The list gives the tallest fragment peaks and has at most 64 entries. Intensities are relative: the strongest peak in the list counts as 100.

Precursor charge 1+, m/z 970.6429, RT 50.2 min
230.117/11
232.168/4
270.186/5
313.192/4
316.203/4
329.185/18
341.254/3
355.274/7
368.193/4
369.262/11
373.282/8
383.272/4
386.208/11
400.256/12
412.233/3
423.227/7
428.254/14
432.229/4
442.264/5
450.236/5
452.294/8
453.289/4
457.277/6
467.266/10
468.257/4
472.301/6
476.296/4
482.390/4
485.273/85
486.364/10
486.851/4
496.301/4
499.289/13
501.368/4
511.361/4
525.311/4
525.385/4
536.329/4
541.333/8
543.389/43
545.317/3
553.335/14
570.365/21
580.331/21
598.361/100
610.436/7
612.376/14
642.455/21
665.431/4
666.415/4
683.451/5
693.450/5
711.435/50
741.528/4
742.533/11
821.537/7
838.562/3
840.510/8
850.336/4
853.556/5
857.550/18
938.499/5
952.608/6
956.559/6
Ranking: {"TQVVGILKI": 0.99}
PTMs: none; Theoretical neutral mass: 969.6223 Da; Intensity explained: 63%; Bond coverage: 6 of 8; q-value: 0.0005; From protein: F-actin-capping protein subunit alpha-2 (CAPZA2, P47755); Position in protein: 186-194; Protein's organism: Homo sapiens; Residues the ladder does not order: T1-Q2, K8-I9
Fragment assignments:
- b2, 230.117
- internal VGI, 270.186
- b3, 329.185
- y3-H2O, 355.274
- y3, 373.282
- internal VGIL, 383.272
- a4, 400.256
- b4, 428.254
- a5, 457.277
- b5-H2O, 467.266
- b5-NH3, 468.257
- b5, 485.273
- y4, 486.364
- y5, 543.389
- a6, 570.365
- b6, 598.361
- y6, 642.455
- a7, 683.451
- b7-H2O, 693.450
- b7, 711.435
- y7, 741.528
- b8-H2O, 821.537
- precursor-H2O, 952.608

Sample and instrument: The biological material was derived from Homo sapiens. Sample details: material: pancreatic islets; clinical group: non-diabetic donor; treatment: none (untreated); extract: HLA class I-bound peptides (W6/32 immunoprecipitation). Peptides analyzed as is, no protease digest. Data acquired on timsTOF SCP.